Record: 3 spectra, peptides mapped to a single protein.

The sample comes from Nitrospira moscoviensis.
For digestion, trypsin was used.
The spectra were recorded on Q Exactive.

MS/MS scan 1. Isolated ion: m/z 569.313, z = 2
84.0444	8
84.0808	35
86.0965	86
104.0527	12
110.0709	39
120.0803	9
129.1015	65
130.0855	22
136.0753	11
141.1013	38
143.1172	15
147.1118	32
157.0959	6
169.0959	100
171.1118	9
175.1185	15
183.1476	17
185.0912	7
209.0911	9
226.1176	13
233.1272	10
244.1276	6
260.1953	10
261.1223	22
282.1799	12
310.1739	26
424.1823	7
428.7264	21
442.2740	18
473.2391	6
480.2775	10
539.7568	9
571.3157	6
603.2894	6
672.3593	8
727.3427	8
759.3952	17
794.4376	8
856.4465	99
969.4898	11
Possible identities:
* APIPSTEGPLR (99%)
Marked peaks: {"b2": 169.0959, "y8": 856.4465, "imm. L/I": 86.0965, "a2": 141.1013, "y8++": 428.7264, "y4": 442.2740, "y7": 759.3952, "y1": 175.1185, "b3": 282.1799, "y6": 672.3593, "imm. E-H2O": 84.0444, "PS internal": 185.0912, "PS-CO internal": 157.0959, "y5": 571.3157}

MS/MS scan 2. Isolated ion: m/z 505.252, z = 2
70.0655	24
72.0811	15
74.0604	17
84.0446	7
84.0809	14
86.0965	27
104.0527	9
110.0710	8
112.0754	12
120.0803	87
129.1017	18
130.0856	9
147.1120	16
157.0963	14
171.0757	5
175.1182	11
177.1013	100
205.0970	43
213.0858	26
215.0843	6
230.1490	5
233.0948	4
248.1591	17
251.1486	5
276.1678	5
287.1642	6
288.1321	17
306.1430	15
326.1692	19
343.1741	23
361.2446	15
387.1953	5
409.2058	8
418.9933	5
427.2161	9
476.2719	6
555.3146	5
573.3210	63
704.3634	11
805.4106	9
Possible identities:
* GFTMPDLTK (99%)
Marked peaks: {"a2": 177.1013, "imm. F": 120.0803, "y5": 573.3210, "b2": 205.0970, "imm. L/I": 86.0965, "PD internal": 213.0858, "imm. P": 70.0655, "PDL internal": 326.1692, "y1-H2O": 129.1017, "y2": 248.1591, "imm. T": 74.0604, "b3-H2O": 288.1321, "y1": 147.1120, "y3": 361.2446, "b3": 306.1430, "imm. K-NH3": 84.0809, "y6": 704.3634, "PDLT internal": 427.2161, "y7": 805.4106, "y1-NH3": 130.0856, "imm. M": 104.0527, "y4": 476.2719, "TM-H2O internal": 215.0843, "y5++": 287.1642, "y5-H2O": 555.3146, "y2-H2O": 230.1490, "TM internal": 233.0948}

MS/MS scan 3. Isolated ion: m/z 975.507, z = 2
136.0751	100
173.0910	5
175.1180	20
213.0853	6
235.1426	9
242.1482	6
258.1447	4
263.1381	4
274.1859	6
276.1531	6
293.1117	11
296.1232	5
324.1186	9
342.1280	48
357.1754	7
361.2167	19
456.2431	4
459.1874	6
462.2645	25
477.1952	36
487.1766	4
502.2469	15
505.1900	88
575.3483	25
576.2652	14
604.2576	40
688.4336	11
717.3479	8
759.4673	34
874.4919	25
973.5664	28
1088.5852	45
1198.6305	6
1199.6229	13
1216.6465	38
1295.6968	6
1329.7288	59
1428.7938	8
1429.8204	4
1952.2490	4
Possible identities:
* QTEYVLQDVDALLTSVR (99%)
Marked peaks: {"imm. Y": 136.0751, "b4-NH3": 505.1900, "y12": 1329.7288, "b3-NH3": 342.1280, "y10": 1088.5852, "b5-NH3": 604.2576, "y11": 1216.6465, "y7": 759.4673, "y9": 973.5664, "y8": 874.4919, "y4": 462.2645, "y5": 575.3483, "y1": 175.1180, "y3": 361.2167, "y11-NH3": 1199.6229, "y6": 688.4336, "EY internal": 293.1117, "YV-CO internal": 235.1426, "b6-NH3": 717.3479, "y13": 1428.7938, "LQD internal": 357.1754, "LQ internal": 242.1482, "y2": 274.1859, "b2-NH3": 213.0853, "y11-H2O": 1198.6305, "VLQD internal": 456.2431, "YV internal": 263.1381}

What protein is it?
AsmA domain-containing protein (NITMOv2_0201, A0A0K2G6P0).

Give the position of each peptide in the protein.
APIPSTEGPLR (140-150), QTEYVLQDVDALLTSVR (177-193), GFTMPDLTK (361-369).

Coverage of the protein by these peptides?
Together they cover 37 out of 549 residues (7%).